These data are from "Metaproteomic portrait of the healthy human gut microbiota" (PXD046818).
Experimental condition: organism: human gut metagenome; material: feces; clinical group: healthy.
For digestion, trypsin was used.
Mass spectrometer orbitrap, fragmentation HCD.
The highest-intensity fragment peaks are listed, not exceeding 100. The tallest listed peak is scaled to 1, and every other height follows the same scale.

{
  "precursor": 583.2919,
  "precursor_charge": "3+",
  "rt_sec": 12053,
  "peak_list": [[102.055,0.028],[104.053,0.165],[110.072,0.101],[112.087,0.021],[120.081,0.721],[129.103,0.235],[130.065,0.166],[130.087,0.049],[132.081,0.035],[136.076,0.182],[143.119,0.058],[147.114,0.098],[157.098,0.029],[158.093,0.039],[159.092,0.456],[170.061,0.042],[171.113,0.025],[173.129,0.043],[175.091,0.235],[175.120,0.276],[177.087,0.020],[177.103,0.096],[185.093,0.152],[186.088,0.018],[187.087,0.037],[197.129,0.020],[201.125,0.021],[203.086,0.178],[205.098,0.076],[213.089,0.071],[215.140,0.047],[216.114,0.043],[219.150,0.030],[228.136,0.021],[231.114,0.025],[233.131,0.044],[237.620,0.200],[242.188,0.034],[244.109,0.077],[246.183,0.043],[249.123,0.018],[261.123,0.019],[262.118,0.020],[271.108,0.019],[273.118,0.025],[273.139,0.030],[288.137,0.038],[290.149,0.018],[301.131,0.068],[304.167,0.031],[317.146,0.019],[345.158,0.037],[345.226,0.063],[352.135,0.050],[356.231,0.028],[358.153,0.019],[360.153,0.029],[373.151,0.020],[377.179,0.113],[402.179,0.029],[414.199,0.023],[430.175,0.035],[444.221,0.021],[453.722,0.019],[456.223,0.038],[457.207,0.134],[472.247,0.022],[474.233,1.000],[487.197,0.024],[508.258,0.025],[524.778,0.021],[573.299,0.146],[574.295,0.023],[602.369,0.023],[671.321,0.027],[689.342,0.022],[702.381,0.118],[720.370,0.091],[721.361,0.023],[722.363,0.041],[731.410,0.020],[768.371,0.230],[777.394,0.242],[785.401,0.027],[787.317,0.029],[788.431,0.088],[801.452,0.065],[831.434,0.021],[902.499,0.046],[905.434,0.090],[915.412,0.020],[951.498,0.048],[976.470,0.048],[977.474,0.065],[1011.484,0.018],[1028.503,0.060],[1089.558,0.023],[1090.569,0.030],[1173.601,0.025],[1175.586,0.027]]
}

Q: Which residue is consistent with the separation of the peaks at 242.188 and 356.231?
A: gap=114.043; residue=asparagine (N); residue mass=114.043

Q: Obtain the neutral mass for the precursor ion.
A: Neutral mass: 1746.854 Da; formula: (m/z − 1.00728) × 3.

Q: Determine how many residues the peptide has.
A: The peptide is 15 residues long.

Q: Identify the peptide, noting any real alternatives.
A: LKNWGEGWGFVPSDR
Match confidence: near certain

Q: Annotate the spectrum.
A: 474.233 y4+, 120.081 imm(F), 159.092 imm(W), 175.120 y1+, 777.394 y7+, 768.371 b7-NH3+, 237.620 y4++, 185.093 internal PS, 573.299 y5+, 457.207 y4-NH3+, 377.179 y3+, 177.103 internal GF-CO, 720.370 y6+, 244.109 internal WG, 205.098 internal GF, 301.131 internal NW, 1028.503 b9+, 216.114 internal WG-CO, 158.093 y1-NH3+, 456.223 y4-H2O+, 430.175 internal WGEG, 242.188 b2+, 304.167 internal GFV, 360.153 y3-NH3+, 157.098 internal PS-CO, 356.231 b3+, 102.055 imm(E), 785.401 b7+, 273.118 y2-NH3+, 487.197 internal NWGE, 721.361 b13-NH3++, 112.087 imm(R-NH3), 373.151 internal WGE, 197.129 internal VP, 358.153 internal NWG, 290.149 y2+, 1011.484 b9-NH3+